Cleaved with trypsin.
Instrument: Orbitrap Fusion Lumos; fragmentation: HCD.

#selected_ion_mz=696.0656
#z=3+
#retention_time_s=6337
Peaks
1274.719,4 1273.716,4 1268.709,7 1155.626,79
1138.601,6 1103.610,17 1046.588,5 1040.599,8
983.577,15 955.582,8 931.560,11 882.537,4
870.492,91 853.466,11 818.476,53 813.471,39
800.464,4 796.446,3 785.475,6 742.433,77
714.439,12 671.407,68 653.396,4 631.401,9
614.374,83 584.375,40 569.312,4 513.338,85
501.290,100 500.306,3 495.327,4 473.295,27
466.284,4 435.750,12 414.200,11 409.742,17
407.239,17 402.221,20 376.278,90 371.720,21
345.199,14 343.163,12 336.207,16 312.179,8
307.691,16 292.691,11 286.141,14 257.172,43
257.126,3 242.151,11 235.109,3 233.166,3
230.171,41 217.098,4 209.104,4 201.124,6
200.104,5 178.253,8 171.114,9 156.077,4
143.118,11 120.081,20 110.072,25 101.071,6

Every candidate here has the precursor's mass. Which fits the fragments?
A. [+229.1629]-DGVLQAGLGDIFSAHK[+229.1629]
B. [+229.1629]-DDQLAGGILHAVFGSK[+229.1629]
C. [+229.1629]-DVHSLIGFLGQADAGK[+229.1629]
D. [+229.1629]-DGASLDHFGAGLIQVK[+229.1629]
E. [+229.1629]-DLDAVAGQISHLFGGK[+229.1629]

Answer: A

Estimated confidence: 0.99
Labelled peaks:
y1	376.278
y2	513.338
y2(2+)	257.172
y3	584.375
y3(2+)	292.691
y4	671.407
y4(2+)	336.207
y5	818.476
y5(2+)	409.742
y6	931.560
y6(2+)	466.284
y7	1046.588
y8	1103.610
y10	1273.716
b1	345.199
b2	402.221
b3	501.290
b4	614.374
b5	742.433
b6	813.471
b7	870.492
b8	983.577
b9	1040.599
b10	1155.626
b11	1268.709
y2-H2O	495.327
y4-H2O	653.396
y5-H2O	800.464
b6-NH3	796.446
b7-NH3	853.466
b10-NH3	1138.601
a3	473.295
a5	714.439
a6	785.475
a8	955.582
internal GL-CO	143.118
internal GL	171.114
internal QA	200.104
internal AH	209.104
internal FS-H2O	217.098
internal FS	235.109
internal LQ	242.151
internal QAG	257.126
internal LGD	286.141
internal GLGD	343.163
imm Q	101.071
imm H	110.072
imm F	120.081
tag ion	230.171
y10 13C	1274.719